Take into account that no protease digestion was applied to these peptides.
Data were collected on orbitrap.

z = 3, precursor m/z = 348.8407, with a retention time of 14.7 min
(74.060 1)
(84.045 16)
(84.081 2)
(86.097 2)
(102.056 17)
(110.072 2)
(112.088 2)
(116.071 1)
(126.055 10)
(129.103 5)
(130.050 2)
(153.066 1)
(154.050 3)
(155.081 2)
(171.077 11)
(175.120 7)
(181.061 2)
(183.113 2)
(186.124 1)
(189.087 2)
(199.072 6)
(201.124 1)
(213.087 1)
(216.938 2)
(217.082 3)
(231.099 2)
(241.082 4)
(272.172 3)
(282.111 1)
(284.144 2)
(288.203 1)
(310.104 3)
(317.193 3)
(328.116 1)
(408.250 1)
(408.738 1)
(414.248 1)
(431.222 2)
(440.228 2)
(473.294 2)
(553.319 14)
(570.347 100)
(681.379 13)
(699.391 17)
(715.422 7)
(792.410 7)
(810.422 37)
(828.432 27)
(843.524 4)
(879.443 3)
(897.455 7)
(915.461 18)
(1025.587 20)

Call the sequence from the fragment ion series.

Precursor record: m/z 348.8407 | charge 3+ | neutral mass 1043.500 Da.

y ladder (C-terminus first), start = water + proton (19.018):
y1 175.120: +156.102 = R
y3 317.193: +142.073 = maybe A + A
y4 473.294: +156.101 = R
y5 570.347: +97.053 = P
y6 699.391: +129.044 = E
y7 828.432: +129.041 = E
y8 915.461: +87.029 = S
The last y ion falls 129.05 short of MH+, which corresponds to E

Putting the steps together: ESEEPR<gap 142.073>R. This is not a full sequence.

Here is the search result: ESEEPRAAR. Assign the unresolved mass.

- AA: calculated 142.074, observed 142.073
Total: 1043.500 Da calculated, 1043.500 Da from the precursor.

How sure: 0.99
What each peak is:
84.045,imm E-18
102.056,a1
112.088,imm R-17
175.120,y1
189.087,a2
199.072,b2-18
217.082,b2
317.193,y3
328.116,b3-18
473.294,y4
553.319,y5-17
570.347,y5
681.379,y6-18
699.391,y6
810.422,y7-18
828.432,y7
897.455,y8-18
915.461,y8